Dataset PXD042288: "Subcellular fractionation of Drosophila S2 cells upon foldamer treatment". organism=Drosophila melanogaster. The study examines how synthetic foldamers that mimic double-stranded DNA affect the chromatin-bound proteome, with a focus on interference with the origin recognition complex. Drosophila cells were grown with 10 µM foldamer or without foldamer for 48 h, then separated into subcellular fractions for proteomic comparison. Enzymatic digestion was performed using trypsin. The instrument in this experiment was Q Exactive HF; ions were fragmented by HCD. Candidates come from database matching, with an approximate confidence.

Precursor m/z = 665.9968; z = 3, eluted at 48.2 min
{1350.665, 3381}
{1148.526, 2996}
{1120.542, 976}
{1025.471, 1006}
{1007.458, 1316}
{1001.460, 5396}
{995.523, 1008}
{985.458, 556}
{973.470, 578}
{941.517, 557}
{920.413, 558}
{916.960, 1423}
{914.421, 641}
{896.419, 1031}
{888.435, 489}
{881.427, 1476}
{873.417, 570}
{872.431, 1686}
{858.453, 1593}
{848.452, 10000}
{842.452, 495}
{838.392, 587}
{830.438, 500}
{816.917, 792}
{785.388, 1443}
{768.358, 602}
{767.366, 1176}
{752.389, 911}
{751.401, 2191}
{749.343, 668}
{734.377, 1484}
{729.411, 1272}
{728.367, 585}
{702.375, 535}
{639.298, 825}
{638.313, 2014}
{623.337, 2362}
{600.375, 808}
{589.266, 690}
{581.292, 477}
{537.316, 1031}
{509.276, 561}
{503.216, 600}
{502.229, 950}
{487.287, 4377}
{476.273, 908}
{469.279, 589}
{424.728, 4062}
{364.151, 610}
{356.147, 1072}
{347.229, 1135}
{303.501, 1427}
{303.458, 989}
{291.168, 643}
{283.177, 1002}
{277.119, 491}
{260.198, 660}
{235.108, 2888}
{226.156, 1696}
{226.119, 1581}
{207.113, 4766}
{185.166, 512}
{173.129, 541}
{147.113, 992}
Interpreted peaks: {"y1": 147.113, "y2": 260.198, "y3": 347.229, "y4": 476.273, "y5": 623.337, "y6": 751.401, "y7": 848.452, "y7^2": 424.728, "y8": 995.523, "y11": 1350.665, "y14^2": 816.917, "y16^2": 916.960, "b2": 235.108, "b3": 364.151, "b9": 1001.460, "b10": 1148.526, "y6-NH3": 734.377, "y7-H2O": 830.438, "a2": 207.113, "a9": 973.470, "int. PQ": 226.119, "int. PK": 226.156, "int. EF": 277.119, "int. GPK": 283.177, "int. PEE": 356.147, "int. EFPQ": 502.229, "int. PEEF": 503.216, "int. PKPEE": 581.292, "int. PQFES": 589.266, "int. PKPEEF": 728.367}
Sequences that fit:
  YAEGPKPEEFPQFESLK | 99%
Molecular formula: C93H134N20O29; Calculated mass: 1994.9626 Da; Share of listed intensity explained: 62%; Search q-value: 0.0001; Residues the ladder does not order: G4-K6, P7-E9